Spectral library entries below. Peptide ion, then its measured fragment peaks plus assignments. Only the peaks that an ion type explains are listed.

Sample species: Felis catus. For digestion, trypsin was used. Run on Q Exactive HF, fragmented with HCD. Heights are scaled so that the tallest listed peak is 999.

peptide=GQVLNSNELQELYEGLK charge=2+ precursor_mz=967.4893
productMz: 136.076 | I: 122 | ion: immonium Y,
productMz: 147.113 | I: 116 | ion: y1,
productMz: 158.093 | I: 29 | ion: a2,
productMz: 169.061 | I: 232 | ion: b2-NH3,
productMz: 185.165 | I: 81 | ion: int VL-CO,
productMz: 186.088 | I: 999 | ion: b2,
productMz: 200.140 | I: 34 | ion: int QV-CO,
productMz: 202.082 | I: 58 | ion: int NS,
productMz: 213.161 | I: 53 | ion: int VL,
productMz: 216.099 | I: 19 | ion: int NE-CO,
productMz: 228.135 | I: 70 | ion: int QV,
productMz: 242.150 | I: 30 | ion: int LQ,
productMz: 244.093 | I: 33 | ion: int NE,
productMz: 258.108 | I: 46 | ion: int QE,
productMz: 260.197 | I: 34 | ion: y2,
productMz: 268.131 | I: 19 | ion: b3-NH3,
productMz: 285.156 | I: 405 | ion: b3,
productMz: 293.114 | I: 42 | ion: int YE,
productMz: 317.219 | I: 167 | ion: y3,
productMz: 350.133 | I: 49 | ion: int YEG,
productMz: 357.175 | I: 36 | ion: int NEL,
productMz: 370.248 | I: 22 | ion: a4,
productMz: 371.193 | I: 63 | ion: int ELQ,
productMz: 398.241 | I: 18 | ion: b4,
productMz: 428.250 | I: 44 | ion: y4-H2O,
productMz: 445.169 | I: 35 | ion: int NSNE,
productMz: 446.263 | I: 118 | ion: y4,
productMz: 609.326 | I: 185 | ion: y5,
productMz: 722.409 | I: 135 | ion: y6,
productMz: 851.453 | I: 111 | ion: y7,
productMz: 962.482 | I: 55 | ion: y8-NH3,
productMz: 979.507 | I: 109 | ion: y8,
productMz: 1092.592 | I: 118 | ion: y9,
productMz: 1203.620 | I: 34 | ion: y10-H2O,
productMz: 1221.632 | I: 76 | ion: y10,
productMz: 1335.684 | I: 63 | ion: y11,
productMz: 1422.719 | I: 82 | ion: y12,
productMz: 1519.738 | I: 45 | ion: y13-NH3,
productMz: 1536.753 | I: 109 | ion: y13,
productMz: 1649.859 | I: 67 | ion: y14
Match confidence: 99%

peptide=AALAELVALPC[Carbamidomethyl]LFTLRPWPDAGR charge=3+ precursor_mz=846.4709
productMz: 120.081 | I: 154 | ion: immonium F,
productMz: 143.082 | I: 112 | ion: b2,
productMz: 157.134 | I: 148 | ion: int AL-CO,
productMz: 158.093 | I: 78 | ion: y1-NH3,
productMz: 171.113 | I: 93 | ion: int VA,
productMz: 175.119 | I: 279 | ion: y1,
productMz: 183.149 | I: 58 | ion: int LP-CO,
productMz: 185.129 | I: 206 | ion: int AL,
productMz: 185.165 | I: 60 | ion: int LV-CO,
productMz: 201.087 | I: 188 | ion: int AE,
productMz: 211.145 | I: 133 | ion: int LP,
productMz: 213.161 | I: 106 | ion: int LV,
productMz: 215.116 | I: 27 | ion: y2-NH3,
productMz: 215.138 | I: 58 | ion: int TL,
productMz: 230.096 | I: 74 | ion: int PC[Carbamidomethyl]-CO,
productMz: 243.134 | I: 85 | ion: int EL,
productMz: 256.166 | I: 384 | ion: b3,
productMz: 258.090 | I: 167 | ion: int PC[Carbamidomethyl],
productMz: 284.195 | I: 91 | ion: int LVA,
productMz: 299.207 | I: 27 | ion: a4,
productMz: 303.178 | I: 999 | ion: y3,
productMz: 314.172 | I: 234 | ion: int LAE,
productMz: 327.203 | I: 111 | ion: b4,
productMz: 371.175 | I: 144 | ion: int LPC[Carbamidomethyl],
productMz: 385.209 | I: 117 | ion: int ALAE,
productMz: 428.250 | I: 58 | ion: a5,
productMz: 456.245 | I: 144 | ion: b5,
productMz: 515.256 | I: 68 | ion: y5,
productMz: 569.330 | I: 62 | ion: b6,
productMz: 798.385 | I: 213 | ion: y7,
productMz: 834.917 | I: 48 | ion: y14-NH3++,
productMz: 843.435 | I: 442 | ion: y14++,
productMz: 899.977 | I: 198 | ion: y15++,
productMz: 935.497 | I: 414 | ion: y16++,
productMz: 937.464 | I: 44 | ion: y8-NH3,
productMz: 985.029 | I: 346 | ion: y17++,
productMz: 1041.576 | I: 167 | ion: y18++,
productMz: 1106.086 | I: 92 | ion: y19++,
productMz: 1151.589 | I: 69 | ion: y10-NH3,
productMz: 1298.666 | I: 69 | ion: y11-NH3,
productMz: 1668.829 | I: 110 | ion: y14-NH3
Match confidence: 99%

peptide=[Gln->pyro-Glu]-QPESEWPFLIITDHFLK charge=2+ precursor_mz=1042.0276
productMz: 147.113 | I: 480 | ion: y1,
productMz: 159.092 | I: 487 | ion: immonium W,
productMz: 181.097 | I: 459 | ion: a2,
productMz: 209.092 | I: 713 | ion: b2,
productMz: 338.135 | I: 853 | ion: b3,
productMz: 358.212 | I: 505 | ion: int PFL,
productMz: 407.157 | I: 854 | ion: b4-H2O,
productMz: 407.264 | I: 183 | ion: y3,
productMz: 425.167 | I: 328 | ion: b4,
productMz: 485.271 | I: 193 | ion: y8-NH3++,
productMz: 536.197 | I: 615 | ion: b5-H2O,
productMz: 544.320 | I: 458 | ion: y4,
productMz: 740.292 | I: 342 | ion: b6,
productMz: 760.392 | I: 373 | ion: y6,
productMz: 873.479 | I: 365 | ion: y7,
productMz: 1343.783 | I: 999 | ion: y11
Match confidence: 98%

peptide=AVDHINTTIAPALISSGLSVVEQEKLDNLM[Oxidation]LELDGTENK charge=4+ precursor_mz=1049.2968
productMz: 345.178 | I: 52 | ion: int ISSG,
productMz: 353.219 | I: 102 | ion: int IAPA,
productMz: 372.189 | I: 88 | ion: y3-H2O,
productMz: 390.202 | I: 72 | ion: y3,
productMz: 395.204 | I: 66 | ion: a4,
productMz: 395.266 | I: 103 | ion: int PALI,
productMz: 417.711 | I: 94 | ion: b8-H2O++,
productMz: 423.199 | I: 154 | ion: b4,
productMz: 474.255 | I: 123 | ion: b9-H2O++,
productMz: 482.303 | I: 71 | ion: int PALIS,
productMz: 483.255 | I: 91 | ion: b9++,
productMz: 491.248 | I: 66 | ion: y4,
productMz: 508.288 | I: 80 | ion: a5,
productMz: 509.770 | I: 67 | ion: b10-H2O++,
productMz: 518.777 | I: 219 | ion: b10++,
productMz: 530.257 | I: 53 | ion: y5-H2O,
productMz: 536.285 | I: 217 | ion: b5,
productMz: 548.269 | I: 601 | ion: y5,
productMz: 567.305 | I: 278 | ion: b11++,
productMz: 593.817 | I: 70 | ion: b12-H2O++,
productMz: 602.822 | I: 250 | ion: b12++,
productMz: 650.333 | I: 128 | ion: b6,
productMz: 659.365 | I: 157 | ion: b13++,
productMz: 663.296 | I: 248 | ion: y6,
productMz: 715.906 | I: 51 | ion: b14++,
productMz: 733.366 | I: 65 | ion: b7-H2O,
productMz: 751.379 | I: 143 | ion: b7,
productMz: 776.381 | I: 272 | ion: y7,
productMz: 834.414 | I: 257 | ion: b8-H2O,
productMz: 852.424 | I: 246 | ion: b8,
productMz: 887.412 | I: 54 | ion: y8-H2O,
productMz: 905.424 | I: 242 | ion: y8,
productMz: 947.498 | I: 313 | ion: b9-H2O,
productMz: 965.509 | I: 402 | ion: b9,
productMz: 1018.515 | I: 328 | ion: y9,
productMz: 1036.546 | I: 999 | ion: b10,
productMz: 1165.551 | I: 61 | ion: y10,
productMz: 1204.637 | I: 348 | ion: b12,
productMz: 1317.720 | I: 230 | ion: b13,
productMz: 1382.695 | I: 61 | ion: y25++,
productMz: 1507.706 | I: 50 | ion: y13
Match confidence: 99%

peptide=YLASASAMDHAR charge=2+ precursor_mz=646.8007
productMz: 131.082 | I: 21 | ion: int AS-CO,
productMz: 136.076 | I: 999 | ion: immonium Y,
productMz: 141.065 | I: 23 | ion: int AS-H2O,
productMz: 159.076 | I: 89 | ion: int AS,
productMz: 175.119 | I: 92 | ion: y1,
productMz: 185.128 | I: 20 | ion: int LA,
productMz: 246.156 | I: 47 | ion: y2,
productMz: 249.160 | I: 757 | ion: a2,
productMz: 277.155 | I: 403 | ion: b2,
productMz: 348.187 | I: 25 | ion: b3,
productMz: 383.215 | I: 476 | ion: y3,
productMz: 394.180 | I: 25 | ion: y7++,
productMz: 473.213 | I: 42 | ion: y9++,
productMz: 498.243 | I: 47 | ion: y4,
productMz: 629.281 | I: 101 | ion: y5,
productMz: 700.315 | I: 87 | ion: y6,
productMz: 787.355 | I: 197 | ion: y7,
productMz: 858.384 | I: 156 | ion: y8,
productMz: 945.418 | I: 227 | ion: y9,
productMz: 1016.457 | I: 358 | ion: y10
Match confidence: 99%

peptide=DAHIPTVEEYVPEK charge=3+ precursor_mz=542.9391
productMz: 129.103 | I: 154 | ion: y1-H2O,
productMz: 130.087 | I: 86 | ion: y1-NH3,
productMz: 136.076 | I: 347 | ion: immonium Y,
productMz: 147.113 | I: 178 | ion: y1,
productMz: 159.076 | I: 28 | ion: a2,
productMz: 169.134 | I: 67 | ion: int VP-CO,
productMz: 171.113 | I: 48 | ion: int PT-CO,
productMz: 173.128 | I: 30 | ion: int TV-CO,
productMz: 187.071 | I: 55 | ion: b2,
productMz: 197.129 | I: 65 | ion: int VP,
productMz: 199.108 | I: 153 | ion: int PT,
productMz: 201.123 | I: 52 | ion: int TV,
productMz: 223.156 | I: 49 | ion: int HI-CO,
productMz: 227.103 | I: 253 | ion: int PE,
productMz: 229.119 | I: 54 | ion: int VE,
productMz: 231.097 | I: 33 | ion: int EE-CO,
productMz: 241.082 | I: 60 | ion: int EE-H2O,
productMz: 251.150 | I: 85 | ion: int HI,
productMz: 258.145 | I: 95 | ion: y2-H2O,
productMz: 259.092 | I: 81 | ion: int EE,
productMz: 265.118 | I: 32 | ion: int EY-CO,
productMz: 276.156 | I: 101 | ion: y2,
productMz: 293.113 | I: 35 | ion: int EY,
productMz: 306.120 | I: 62 | ion: b3-H2O,
productMz: 309.156 | I: 30 | ion: b6-H2O++,
productMz: 322.186 | I: 32 | ion: int AHI,
productMz: 324.131 | I: 815 | ion: b3,
productMz: 355.199 | I: 48 | ion: y3-H2O,
productMz: 373.209 | I: 999 | ion: y3,
productMz: 404.145 | I: 57 | ion: int EEY-H2O,
productMz: 409.222 | I: 88 | ion: a4,
productMz: 422.156 | I: 51 | ion: int EEY,
productMz: 437.215 | I: 543 | ion: b4,
productMz: 472.277 | I: 89 | ion: y4,
productMz: 617.306 | I: 133 | ion: b6-H2O,
productMz: 635.321 | I: 145 | ion: b6,
productMz: 734.380 | I: 25 | ion: b7,
productMz: 764.383 | I: 60 | ion: y6,
productMz: 893.425 | I: 55 | ion: y7,
productMz: 992.476 | I: 35 | ion: b9
Match confidence: 99%